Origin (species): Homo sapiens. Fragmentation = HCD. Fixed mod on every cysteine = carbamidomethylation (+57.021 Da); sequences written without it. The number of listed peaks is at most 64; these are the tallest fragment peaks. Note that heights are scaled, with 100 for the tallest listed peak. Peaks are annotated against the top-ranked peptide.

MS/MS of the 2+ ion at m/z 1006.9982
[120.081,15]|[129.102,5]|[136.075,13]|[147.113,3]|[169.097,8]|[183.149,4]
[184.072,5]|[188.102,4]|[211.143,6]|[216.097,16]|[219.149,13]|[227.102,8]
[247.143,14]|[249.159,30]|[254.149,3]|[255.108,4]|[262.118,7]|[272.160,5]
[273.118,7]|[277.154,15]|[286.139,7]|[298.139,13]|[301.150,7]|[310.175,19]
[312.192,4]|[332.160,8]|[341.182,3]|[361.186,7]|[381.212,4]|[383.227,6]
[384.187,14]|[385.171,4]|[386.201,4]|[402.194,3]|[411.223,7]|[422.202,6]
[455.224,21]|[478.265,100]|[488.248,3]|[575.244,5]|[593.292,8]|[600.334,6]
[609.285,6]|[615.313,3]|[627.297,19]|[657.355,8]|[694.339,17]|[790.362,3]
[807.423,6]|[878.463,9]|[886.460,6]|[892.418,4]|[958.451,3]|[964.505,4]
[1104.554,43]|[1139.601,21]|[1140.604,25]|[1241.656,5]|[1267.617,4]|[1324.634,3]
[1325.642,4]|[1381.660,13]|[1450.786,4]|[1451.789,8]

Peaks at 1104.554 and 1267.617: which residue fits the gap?
Delta = 163.063; match: tyrosine (Y) (residue mass 163.063).

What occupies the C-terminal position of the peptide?
K, lysine.

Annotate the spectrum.
y1 147.113; y2 310.175; y3 381.212; y4 478.265; y5 593.292; y6 694.339; y7 807.423; y8 878.463; y10 1104.554; y11 1267.617; y12 1324.634; y13 1381.660; b2 247.143; b3 361.186; y1-H2O 129.102; b6-NH3 615.313; b9-NH3 892.418; a2 219.149; internal-PA 169.097; internal-NT-CO 188.102; internal-NT 216.097; internal-PE 227.102; internal-TGL-H2O 254.149; internal-NTG-H2O 255.108; internal-FN 262.118; internal-TGL 272.160; internal-NTG 273.118; internal-PEA 298.139; internal-PAY 332.160; internal-TDPA 385.171; internal-NTGL 386.201; internal-PEAI 411.223; internal-PEAITD 627.297; immonium F 120.081; immonium Y 136.075; y12+i 1325.642

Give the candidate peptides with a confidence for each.
1. VFNTGLGGYPEAITDPAYK (confidence 99%)

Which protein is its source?
Carbamoyl-phosphate synthase [ammonia], mitochondrial (CPS1, P31327), residues 72 to 90.

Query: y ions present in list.
y1, y2, y3, y4, y5, y6, y7, y8, y10, y11, y12 and y13.

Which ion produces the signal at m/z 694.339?
The ion y6 accounts for m/z 694.339: the last 6 residues (TDPAYK), charge 1+.

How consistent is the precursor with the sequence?
Referenced to the computed m/z of 1007.0018, the error is -3.6 ppm.